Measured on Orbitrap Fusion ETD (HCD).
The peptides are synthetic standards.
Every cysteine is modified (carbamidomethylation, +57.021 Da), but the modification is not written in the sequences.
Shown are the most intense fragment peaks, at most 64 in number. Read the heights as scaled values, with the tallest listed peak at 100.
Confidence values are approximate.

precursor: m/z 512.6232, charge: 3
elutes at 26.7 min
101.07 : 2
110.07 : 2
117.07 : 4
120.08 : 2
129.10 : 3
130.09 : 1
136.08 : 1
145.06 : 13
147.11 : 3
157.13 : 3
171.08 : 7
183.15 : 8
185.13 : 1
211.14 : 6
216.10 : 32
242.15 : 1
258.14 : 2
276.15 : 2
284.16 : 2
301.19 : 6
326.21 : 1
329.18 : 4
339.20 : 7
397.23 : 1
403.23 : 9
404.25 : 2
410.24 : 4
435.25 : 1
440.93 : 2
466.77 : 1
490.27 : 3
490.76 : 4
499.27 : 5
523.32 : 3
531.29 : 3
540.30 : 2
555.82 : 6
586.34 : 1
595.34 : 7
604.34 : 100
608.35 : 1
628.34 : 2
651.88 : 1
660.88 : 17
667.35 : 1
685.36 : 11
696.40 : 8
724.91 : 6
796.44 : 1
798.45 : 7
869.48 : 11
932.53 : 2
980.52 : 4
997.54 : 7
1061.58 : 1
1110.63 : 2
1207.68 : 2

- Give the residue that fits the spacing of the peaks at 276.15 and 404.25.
  Between the peaks lies a gap of 128.10, matching lysine (K), for which the residue mass is 128.09.

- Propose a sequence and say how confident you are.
  SGALPLQALGSHKEK, probability 99%

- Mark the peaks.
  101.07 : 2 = Q immonium
110.07 : 2 = H immonium
117.07 : 4 = a2
120.08 : 2 = ?
129.10 : 3 = y1-H2O
130.09 : 1 = y1-NH3
136.08 : 1 = ?
145.06 : 13 = b2
147.11 : 3 = y1
157.13 : 3 = int AL-CO
171.08 : 7 = ?
183.15 : 8 = int LP-CO
185.13 : 1 = int AL
211.14 : 6 = int LP
216.10 : 32 = b3
242.15 : 1 = int LQ
258.14 : 2 = y2-H2O
276.15 : 2 = y2
284.16 : 2 = ?
301.19 : 6 = a4
326.21 : 1 = ?
329.18 : 4 = b4
339.20 : 7 = int PLQ
397.23 : 1 = ?
403.23 : 9 = ?
404.25 : 2 = y3
410.24 : 4 = int PLQA
435.25 : 1 = y8++
440.93 : 2 = y12+++
466.77 : 1 = ?
490.27 : 3 = y9-H2O++
490.76 : 4 = y9-NH3++
499.27 : 5 = y9++
523.32 : 3 = int PLQAL
531.29 : 3 = ?
540.30 : 2 = ?
555.82 : 6 = y10++
586.34 : 1 = ?
595.34 : 7 = y11-H2O++
604.34 : 100 = y11++
608.35 : 1 = ?
628.34 : 2 = y5
651.88 : 1 = y12-H2O++
660.88 : 17 = y12++
667.35 : 1 = ?
685.36 : 11 = y6
696.40 : 8 = y13++
724.91 : 6 = y14++
796.44 : 1 = ?
798.45 : 7 = y7
869.48 : 11 = y8
932.53 : 2 = ?
980.52 : 4 = y9-NH3
997.54 : 7 = y9
1061.58 : 1 = ?
1110.63 : 2 = y10
1207.68 : 2 = y11